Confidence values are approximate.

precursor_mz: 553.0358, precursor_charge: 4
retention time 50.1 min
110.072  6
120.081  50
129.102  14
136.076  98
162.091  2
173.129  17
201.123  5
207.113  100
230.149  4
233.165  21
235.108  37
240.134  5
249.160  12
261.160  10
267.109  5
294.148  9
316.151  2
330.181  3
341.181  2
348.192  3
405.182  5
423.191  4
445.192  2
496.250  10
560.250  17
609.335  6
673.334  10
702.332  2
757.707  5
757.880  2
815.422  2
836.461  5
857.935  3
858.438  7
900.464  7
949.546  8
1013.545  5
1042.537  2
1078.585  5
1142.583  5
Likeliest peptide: AYIFSIDEKELNILHEM[+15.9949]K
Estimated confidence: 0.99
Runners-up: none
Chemical formula: C100H157N23O31S | Backbone bonds with an ion: 11 of 17 | Species: Homo sapiens
Assigned peaks:
110.072	immonium H
120.081	immonium F
129.102	y1-18
136.076	immonium Y
173.129	internal SI-28
201.123	internal SI
207.113	a2
230.149	y2-64
233.165	internal IF-28
235.108	b2
261.160	internal IF
267.109	internal HE
294.148	y2
316.151	internal SID
330.181	b3-18
348.192	b3
405.182	y3-18
423.191	y3
445.192	internal SIDE
496.250	y4-64
560.250	y4
609.335	y5-64
673.334	y5
757.880	y12(2+)
836.461	y7-64
857.935	y14(2+)
900.464	y7
949.546	y8-64
1013.545	y8
1078.585	y9-64
1142.583	y9

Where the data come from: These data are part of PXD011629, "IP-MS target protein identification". Sample conditions: material: SDS-PAGE gel band of immunoprecipitate; treatment: immunoprecipitation with monoclonal antibody; extract: antibody pull-down, in-gel digest. Digestion was done with trypsin. MS2 fragmentation method: HCD.